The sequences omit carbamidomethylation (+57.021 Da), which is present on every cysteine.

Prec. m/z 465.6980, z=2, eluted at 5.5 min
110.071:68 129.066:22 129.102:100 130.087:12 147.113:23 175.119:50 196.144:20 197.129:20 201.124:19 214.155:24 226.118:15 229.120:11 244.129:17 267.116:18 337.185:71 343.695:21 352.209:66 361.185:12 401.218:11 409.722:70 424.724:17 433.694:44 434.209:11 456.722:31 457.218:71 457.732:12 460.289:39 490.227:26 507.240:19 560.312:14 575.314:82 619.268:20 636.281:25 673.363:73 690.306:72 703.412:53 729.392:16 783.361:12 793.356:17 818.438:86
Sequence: M(ox)FESDSAK (confidence 0.90)
Modifications: oxidation on M1
Molecular formula: C38H59N9O16S
Monoisotopic mass: 929.3800 Da
Error: +1.5 ppm
Intensity explained: 18%
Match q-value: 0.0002
Neutral mass: 929.381 Da
Residues the ladder does not order: S4-A7
Ion assignments:
129.102: y1-18
130.087: y1-17
147.113: y1
201.124: y2-17
267.116: a2
507.240: y5
619.268: y6-17
636.281: y6
783.361: y7
Likely interfering peptide: IDKDTAIR [z=2] - y1 175.119, b2 229.120, y4 460.289, y5 575.314, y6 703.412, y7 818.438

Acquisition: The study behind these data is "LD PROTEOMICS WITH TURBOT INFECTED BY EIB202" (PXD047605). Sample source (organism): Scophthalmus maximus. Recorded for this sample: material: liver lipid droplets; time: 48 hours post-injection; treatment: PBS injection (control). Enzymatic digestion was performed using trypsin. Measured on Q Exactive HF (HCD).